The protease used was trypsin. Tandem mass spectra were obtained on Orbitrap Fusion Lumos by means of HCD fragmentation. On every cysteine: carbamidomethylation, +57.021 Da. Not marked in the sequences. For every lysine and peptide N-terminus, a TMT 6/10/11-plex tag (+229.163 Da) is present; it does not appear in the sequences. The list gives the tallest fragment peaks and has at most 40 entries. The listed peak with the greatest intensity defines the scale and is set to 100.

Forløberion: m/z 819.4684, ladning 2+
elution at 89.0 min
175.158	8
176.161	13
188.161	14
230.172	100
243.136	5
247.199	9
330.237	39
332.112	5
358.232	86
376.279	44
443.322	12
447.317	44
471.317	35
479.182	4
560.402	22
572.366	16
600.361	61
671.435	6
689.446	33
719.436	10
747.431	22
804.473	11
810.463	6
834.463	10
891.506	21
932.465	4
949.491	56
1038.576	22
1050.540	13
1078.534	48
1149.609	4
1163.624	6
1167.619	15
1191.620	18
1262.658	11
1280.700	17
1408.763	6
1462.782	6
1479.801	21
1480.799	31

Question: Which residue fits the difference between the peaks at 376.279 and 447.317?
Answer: The spacing of 71.038 matches alanine (A), whose residue mass is 71.037.

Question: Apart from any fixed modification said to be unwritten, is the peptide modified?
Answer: Negative.

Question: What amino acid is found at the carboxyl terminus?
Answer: K = lysine.

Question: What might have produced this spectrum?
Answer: QLEFSDEIAK
Confidence in the match: high, 99%

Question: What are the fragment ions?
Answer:
- tag ion, 230.172
- LE internal, 243.136
- a1, 330.237
- SDE internal, 332.112
- b1, 358.232
- y1, 376.279
- a2, 443.322
- y2, 447.317
- b2, 471.317
- EFSD internal, 479.182
- y3, 560.402
- a3, 572.366
- b3, 600.361
- y4-H2O, 671.435
- y4, 689.446
- a4, 719.436
- b4, 747.431
- y5, 804.473
- prec-H2O 2+, 810.463
- b5, 834.463
- y6, 891.506
- b6-NH3, 932.465
- b6, 949.491
- y7, 1038.576
- a7, 1050.540
- b7, 1078.534
- y8-H2O, 1149.609
- a8, 1163.624
- y8, 1167.619
- b8, 1191.620
- b9, 1262.658
- y9, 1280.700

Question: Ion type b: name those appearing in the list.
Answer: b1, b2, b3, b4, b5, b6, b7, b8 and b9.

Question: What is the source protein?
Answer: Trigger factor domain protein (Dhaf_0732, B8FW10), residues 134 to 143.

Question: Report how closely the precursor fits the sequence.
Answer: The expected m/z is 819.4612, making the error +8.8 ppm.